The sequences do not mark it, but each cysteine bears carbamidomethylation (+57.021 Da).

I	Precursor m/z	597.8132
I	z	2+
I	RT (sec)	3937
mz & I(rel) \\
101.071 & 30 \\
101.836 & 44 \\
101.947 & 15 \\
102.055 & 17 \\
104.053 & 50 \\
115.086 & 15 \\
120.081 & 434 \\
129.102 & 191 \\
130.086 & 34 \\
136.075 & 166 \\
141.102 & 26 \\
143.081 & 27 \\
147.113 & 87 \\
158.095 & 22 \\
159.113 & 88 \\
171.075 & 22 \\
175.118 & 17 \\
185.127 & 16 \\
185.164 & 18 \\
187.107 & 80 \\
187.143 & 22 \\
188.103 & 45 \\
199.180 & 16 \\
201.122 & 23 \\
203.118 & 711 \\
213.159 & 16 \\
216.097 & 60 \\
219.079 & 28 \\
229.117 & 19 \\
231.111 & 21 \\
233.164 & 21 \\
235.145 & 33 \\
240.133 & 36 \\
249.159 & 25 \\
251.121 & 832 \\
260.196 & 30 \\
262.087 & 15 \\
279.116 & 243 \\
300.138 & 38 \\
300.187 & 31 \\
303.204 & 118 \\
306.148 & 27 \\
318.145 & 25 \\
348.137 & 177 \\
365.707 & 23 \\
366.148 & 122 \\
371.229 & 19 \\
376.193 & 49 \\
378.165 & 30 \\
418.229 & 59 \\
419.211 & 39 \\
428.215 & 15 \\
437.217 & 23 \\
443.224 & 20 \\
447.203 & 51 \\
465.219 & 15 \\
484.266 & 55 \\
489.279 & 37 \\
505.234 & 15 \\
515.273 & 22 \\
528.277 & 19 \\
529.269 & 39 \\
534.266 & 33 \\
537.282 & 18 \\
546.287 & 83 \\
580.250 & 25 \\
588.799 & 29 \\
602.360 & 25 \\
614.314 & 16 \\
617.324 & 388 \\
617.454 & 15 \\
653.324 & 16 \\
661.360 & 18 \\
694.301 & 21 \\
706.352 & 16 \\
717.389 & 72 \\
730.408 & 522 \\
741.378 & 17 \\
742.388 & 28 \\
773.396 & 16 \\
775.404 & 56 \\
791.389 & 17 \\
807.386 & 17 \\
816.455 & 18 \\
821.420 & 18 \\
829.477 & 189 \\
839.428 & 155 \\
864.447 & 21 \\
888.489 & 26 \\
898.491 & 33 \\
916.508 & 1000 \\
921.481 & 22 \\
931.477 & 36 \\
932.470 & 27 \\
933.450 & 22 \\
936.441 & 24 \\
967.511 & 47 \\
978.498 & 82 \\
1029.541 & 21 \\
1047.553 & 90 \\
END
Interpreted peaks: 147.113 -> y1; 303.204 -> y3; 418.229 -> y4; 546.287 -> y5; 617.324 -> y6; 730.408 -> y7; 365.707 -> y7²⁺; 829.477 -> y8; 916.508 -> y9; 1047.553 -> y10; 279.116 -> b2; 366.148 -> b3; 465.219 -> b4; 129.102 -> y1-H2O; 130.086 -> y1-NH3; 528.277 -> y5-H2O; 898.491 -> y9-H2O; 1029.541 -> y10-H2O; 515.273 -> y10-H2O²⁺; 348.137 -> b3-H2O; 447.203 -> b4-H2O; 251.121 -> a2; 159.113 -> internal SV-CO; 185.127 -> internal LA; 185.164 -> internal VL-CO; 187.107 -> internal SV; 213.159 -> internal VL; 219.079 -> internal MS; 300.138 -> internal MSV-H2O; 318.145 -> internal MSV; 371.229 -> internal SVLA; 428.215 -> internal LAQD; 101.071 -> imm Q; 104.053 -> imm M; 120.081 -> imm F
Proposed peptide: FMSVLAQDGVK
Certainty: almost certain
Mods: none | Chemical formula: C53H87N13O16S | Calculated monoisotopic mass: 1193.6114 Da | Precursor error: +0.3 ppm | Cleavages seen: 9 of 10 | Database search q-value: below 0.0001 | Protein match: Protein GrpE (grpE, A0A412XUZ5) | Species: Bacteroides intestinalis | Residues whose order the peaks leave open: G9-V10

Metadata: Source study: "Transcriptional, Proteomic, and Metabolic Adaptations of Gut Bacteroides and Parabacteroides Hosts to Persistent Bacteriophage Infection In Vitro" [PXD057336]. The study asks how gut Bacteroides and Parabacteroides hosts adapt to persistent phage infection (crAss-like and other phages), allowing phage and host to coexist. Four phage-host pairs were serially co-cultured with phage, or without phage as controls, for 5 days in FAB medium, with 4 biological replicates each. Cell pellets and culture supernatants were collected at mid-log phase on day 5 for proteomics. For digestion, trypsin was used. Instrument used: Orbitrap Exploris 480. Fragmentation used: HCD.